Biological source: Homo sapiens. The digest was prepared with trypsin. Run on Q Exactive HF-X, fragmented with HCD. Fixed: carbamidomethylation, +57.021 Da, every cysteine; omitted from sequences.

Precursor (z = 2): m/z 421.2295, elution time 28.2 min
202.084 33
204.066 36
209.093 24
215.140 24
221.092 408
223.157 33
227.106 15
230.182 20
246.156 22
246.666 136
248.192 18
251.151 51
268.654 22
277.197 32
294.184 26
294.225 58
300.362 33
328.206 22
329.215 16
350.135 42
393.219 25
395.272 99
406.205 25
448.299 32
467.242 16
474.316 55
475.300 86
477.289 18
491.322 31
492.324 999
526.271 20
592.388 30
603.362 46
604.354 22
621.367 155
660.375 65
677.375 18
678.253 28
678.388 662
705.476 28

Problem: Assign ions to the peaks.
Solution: y2 at 294.225; y3 at 395.272; y4 at 492.324; y4++ at 246.666; y5 at 621.367; y6 at 678.388; b2 at 221.092; b3 at 350.135; y2-NH3 at 277.197; y4-H2O at 474.316; y4-NH3 at 475.300; y5-H2O at 603.362; y6-H2O at 660.375; int. TL at 215.140

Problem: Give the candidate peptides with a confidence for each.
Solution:
1. YGEPTLR[+6.0201] (99%)

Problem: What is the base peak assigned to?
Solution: Assignment for m/z 492.324: y4, i.e. the last 4 residues (PTLR), charge 1+.

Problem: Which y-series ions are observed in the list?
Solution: y2, y3, y4, y5 and y6.

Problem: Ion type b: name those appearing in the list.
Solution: b2 and b3.

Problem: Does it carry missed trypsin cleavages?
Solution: No missed cleavages.